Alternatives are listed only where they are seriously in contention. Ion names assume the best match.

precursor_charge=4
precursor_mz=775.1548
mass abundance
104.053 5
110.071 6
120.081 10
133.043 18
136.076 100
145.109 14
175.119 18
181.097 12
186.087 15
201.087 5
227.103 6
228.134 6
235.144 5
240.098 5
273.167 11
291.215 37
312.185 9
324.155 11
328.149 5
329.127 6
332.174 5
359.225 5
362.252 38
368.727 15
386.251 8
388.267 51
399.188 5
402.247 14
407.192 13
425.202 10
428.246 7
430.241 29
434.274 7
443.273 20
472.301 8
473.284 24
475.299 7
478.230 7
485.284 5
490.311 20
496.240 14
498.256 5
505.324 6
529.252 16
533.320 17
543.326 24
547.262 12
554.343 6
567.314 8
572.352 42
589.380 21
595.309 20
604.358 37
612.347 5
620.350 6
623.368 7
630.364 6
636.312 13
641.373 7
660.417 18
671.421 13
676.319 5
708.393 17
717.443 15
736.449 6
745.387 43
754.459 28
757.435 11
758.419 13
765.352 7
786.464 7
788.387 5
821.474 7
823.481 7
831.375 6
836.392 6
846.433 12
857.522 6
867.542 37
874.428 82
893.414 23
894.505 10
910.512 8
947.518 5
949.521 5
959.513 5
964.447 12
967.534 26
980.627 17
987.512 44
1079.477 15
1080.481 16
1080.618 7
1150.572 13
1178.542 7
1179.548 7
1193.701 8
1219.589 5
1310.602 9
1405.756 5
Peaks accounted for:
mz,ion
291.22,y1 +K(+144.10)
362.25,y2 +A
490.31,y3 +Q
589.38,y4 +V
660.42,y5 +A
823.48,y6 +Y
910.51,y7 +S
967.53,y8 +G
1080.62,y9 +L
1193.70,y10 +L
894.51,y16++
430.24,b3 +(+144.10)-DGI
543.33,b4 +L
630.36,b5 +S
745.39,b6 +D
874.43,b7 +E
987.51,b8 +I
1150.57,b9 +Y
1310.60,b10 +C(+57.02)
472.30,y3-H2O
473.28,y3-NH3
572.35,y4-NH3
949.52,y8-H2O
612.35,b5-H2O
402.25,a3
846.43,a7
959.51,a8
227.10,int PE
228.13,int VQ
324.16,int PPE
328.15,int PET
399.19,int PETA
425.20,int PPET
496.24,int PPETA
498.26,int PETAV
595.31,int PPETAV
133.04,imm(C(cam))
136.08,imm(Y)
145.11,whole tag
Leading candidate: (+144.10)-DGILSDEIYC(+57.02)PPETAVLLGSYAVQAK(+144.10), firm, 99%
PTMs: an iTRAQ 4-plex tag on the N-terminus, carbamidomethylation on C10 and an iTRAQ 4-plex tag on K26; Theoretical neutral mass: 3096.5933 Da; Precursor error: -1.0 ppm; Share of listed intensity explained: 53%; Bond coverage: 18 of 25; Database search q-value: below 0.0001; Protein's organism: Mus musculus; Residues whose order the peaks leave open: D1-I3, P11-V16

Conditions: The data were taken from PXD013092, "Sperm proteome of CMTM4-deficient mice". The sample comes from Mus musculus. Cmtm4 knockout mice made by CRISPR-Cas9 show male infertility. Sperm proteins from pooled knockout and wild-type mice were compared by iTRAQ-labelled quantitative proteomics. Experimental condition: material: sperm; itraq mix: Cmtm4 knockout and wild type. Protein digestion was performed with trypsin. The experiment used Q Exactive as its mass spectrometer.